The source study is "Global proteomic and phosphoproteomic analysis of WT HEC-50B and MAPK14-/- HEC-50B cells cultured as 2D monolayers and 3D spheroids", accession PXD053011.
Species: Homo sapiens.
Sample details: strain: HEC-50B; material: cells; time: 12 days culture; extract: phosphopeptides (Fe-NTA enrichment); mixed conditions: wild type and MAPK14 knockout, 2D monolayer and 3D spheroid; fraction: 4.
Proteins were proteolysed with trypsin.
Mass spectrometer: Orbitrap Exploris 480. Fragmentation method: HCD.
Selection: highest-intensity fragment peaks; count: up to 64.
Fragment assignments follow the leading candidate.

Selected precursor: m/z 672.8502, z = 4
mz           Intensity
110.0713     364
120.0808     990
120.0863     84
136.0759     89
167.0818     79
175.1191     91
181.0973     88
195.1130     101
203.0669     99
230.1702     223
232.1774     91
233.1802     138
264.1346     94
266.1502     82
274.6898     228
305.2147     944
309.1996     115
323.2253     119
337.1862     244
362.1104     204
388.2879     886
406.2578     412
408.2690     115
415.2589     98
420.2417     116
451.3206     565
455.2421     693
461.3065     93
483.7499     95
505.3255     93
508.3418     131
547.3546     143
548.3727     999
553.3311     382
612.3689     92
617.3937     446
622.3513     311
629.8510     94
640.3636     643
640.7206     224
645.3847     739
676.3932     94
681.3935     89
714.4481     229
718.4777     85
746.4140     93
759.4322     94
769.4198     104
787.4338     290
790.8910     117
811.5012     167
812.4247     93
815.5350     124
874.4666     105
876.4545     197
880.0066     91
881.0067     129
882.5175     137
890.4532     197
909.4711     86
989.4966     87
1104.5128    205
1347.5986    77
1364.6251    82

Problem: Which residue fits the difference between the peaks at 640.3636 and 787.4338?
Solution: Gap of 147.0702 observed, consistent with residue mass 147.0684 for phenylalanine (F).

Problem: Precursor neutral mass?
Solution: 2687.372 Da, i.e. (m/z − 1.00728) × 4.

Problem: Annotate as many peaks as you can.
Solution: 451.3206 = y1 | 548.3727 = y2 | 274.6898 = y2++ | 812.4247 = y4 | 909.4711 = y5 | 455.2421 = y5++ | 406.2578 = b1 | 553.3311 = b2 | 640.3636 = b3 | 787.4338 = b4 | 874.4666 = b5 | 989.4966 = b6 | 1104.5128 = b7 | 1347.5986 = b9 | 890.4532 = b10++ | 617.3937 = y3-H3PO4 | 309.1996 = y3-H3PO4++ | 714.4481 = y4-H3PO4 | 811.5012 = y5-H3PO4 | 622.3513 = b3-H2O | 769.4198 = b4-H2O | 612.3689 = a3 | 759.4322 = a4 | 195.1130 = internal-PP | 203.0669 = internal-SD | 362.1104 = internal-PPS(+79.97) | 547.3546 = internal-NK(+304.21) | 676.3932 = internal-ENK(+304.21) | 120.0808 = imm. F | 305.2147 = cleaved tag

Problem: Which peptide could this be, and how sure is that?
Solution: (+304.21)-TFSFSDDENK(+304.21)PPS(+79.97)PK(+304.21)
Confidence in the match: 99%

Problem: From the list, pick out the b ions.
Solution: b1, b2, b3, b4, b5, b6, b7, b9 and b10.

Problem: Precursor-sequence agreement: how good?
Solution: Error +1.9 ppm vs. calculated m/z 672.8489.

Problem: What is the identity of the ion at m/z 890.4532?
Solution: Identity of m/z 890.4532: b10++ - the first 10 residues (TFSFSDDENK), charge 2+.

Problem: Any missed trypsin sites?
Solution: It has none.